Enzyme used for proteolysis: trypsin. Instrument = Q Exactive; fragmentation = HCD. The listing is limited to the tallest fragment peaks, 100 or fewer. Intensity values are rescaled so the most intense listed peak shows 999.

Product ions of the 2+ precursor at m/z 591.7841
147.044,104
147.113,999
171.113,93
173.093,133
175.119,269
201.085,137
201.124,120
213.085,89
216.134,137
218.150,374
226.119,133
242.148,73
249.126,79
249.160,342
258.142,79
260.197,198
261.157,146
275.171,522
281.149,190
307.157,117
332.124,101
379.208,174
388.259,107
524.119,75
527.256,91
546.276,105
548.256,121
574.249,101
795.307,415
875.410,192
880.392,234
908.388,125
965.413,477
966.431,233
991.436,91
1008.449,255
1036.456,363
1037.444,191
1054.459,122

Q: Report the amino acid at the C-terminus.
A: K = lysine.

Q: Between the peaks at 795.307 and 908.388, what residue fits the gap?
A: The interval measures 113.081 and matches leucine or isoleucine (L/I), residue mass 113.084.

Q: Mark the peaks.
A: 147.113 is y1, 171.113 is int(LG), 201.124 is y2-NH3, 218.150 is y2, 242.148 is int(LGA), 258.142 is y3-NH3, 275.171 is y3, 388.259 is y4, 548.256 is b4, 795.307 is b6, 880.392 is a7, 908.388 is b7, 965.413 is b8, 1008.449 is y9-H2O, 1036.456 is b9

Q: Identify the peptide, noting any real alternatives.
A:
1. RDFESC[Carbamidomethyl]LGAK - 99%

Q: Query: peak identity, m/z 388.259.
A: Ion y4 is the peak at m/z 388.259: the last 4 residues (LGAK), charge 1+.

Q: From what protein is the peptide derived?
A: Aconitase 1 (Aco1, A0A8I5ZLC2), residues 387 to 396.

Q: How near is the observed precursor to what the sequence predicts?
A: From the calculated m/z, 591.7822, an error of +3.2 ppm follows.

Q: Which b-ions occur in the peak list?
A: b4, b6, b7, b8 and b9.